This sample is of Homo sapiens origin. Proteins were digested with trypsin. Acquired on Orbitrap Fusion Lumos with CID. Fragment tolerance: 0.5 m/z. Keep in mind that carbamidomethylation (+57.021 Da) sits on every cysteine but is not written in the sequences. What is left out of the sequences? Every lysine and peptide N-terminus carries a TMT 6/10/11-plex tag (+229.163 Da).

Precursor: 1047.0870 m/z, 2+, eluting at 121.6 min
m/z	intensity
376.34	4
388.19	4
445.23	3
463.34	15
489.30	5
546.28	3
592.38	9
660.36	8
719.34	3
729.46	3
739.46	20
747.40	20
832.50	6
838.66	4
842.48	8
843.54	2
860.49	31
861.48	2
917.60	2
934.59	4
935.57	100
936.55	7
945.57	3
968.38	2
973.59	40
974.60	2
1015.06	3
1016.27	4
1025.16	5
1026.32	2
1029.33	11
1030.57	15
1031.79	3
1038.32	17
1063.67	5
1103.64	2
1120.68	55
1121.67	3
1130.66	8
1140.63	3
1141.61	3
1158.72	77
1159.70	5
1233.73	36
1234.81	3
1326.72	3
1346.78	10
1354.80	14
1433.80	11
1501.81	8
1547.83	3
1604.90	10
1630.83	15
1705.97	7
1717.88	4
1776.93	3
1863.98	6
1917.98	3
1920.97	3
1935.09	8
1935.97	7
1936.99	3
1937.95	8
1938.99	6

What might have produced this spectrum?
SATGNSILGQPVFESK
Chance of being right: 99%
Could also be: nothing close

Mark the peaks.
376.34 (y1) | 388.19 (b2) | 445.23 (y2-H2O) | 463.34 (y2) | 489.30 (b3) | 546.28 (b4) | 592.38 (y3) | 660.36 (b5) | 719.34 (a6) | 729.46 (b6-H2O) | 739.46 (y4) | 747.40 (b6) | 832.50 (a7) | 838.66 (y5) | 842.48 (b7-H2O) | 860.49 (b7) | 861.48 (b7 M+1) | 917.60 (y6-H2O) | 935.57 (y6) | 936.55 (y6 M+1) | 945.57 (a8) | 973.59 (b8) | 974.60 (b8 M+1) | 1030.57 (b9) | 1038.32 (precursor-H2O^2+) | 1063.67 (y7) | 1103.64 (y8-NH3) | 1120.68 (y8) | 1121.67 (y8 M+1) | 1130.66 (a10) | 1140.63 (b10-H2O) | 1141.61 (b10-NH3) | 1158.72 (b10) | 1159.70 (b10 M+1) | 1233.73 (y9) | 1234.81 (y9 M+1) | 1326.72 (a12) | 1346.78 (y10) | 1354.80 (b12) | 1433.80 (y11) | 1501.81 (b13) | 1547.83 (y12) | 1604.90 (y13) | 1630.83 (b14) | 1705.97 (y14) | 1717.88 (b15) | 1776.93 (y15)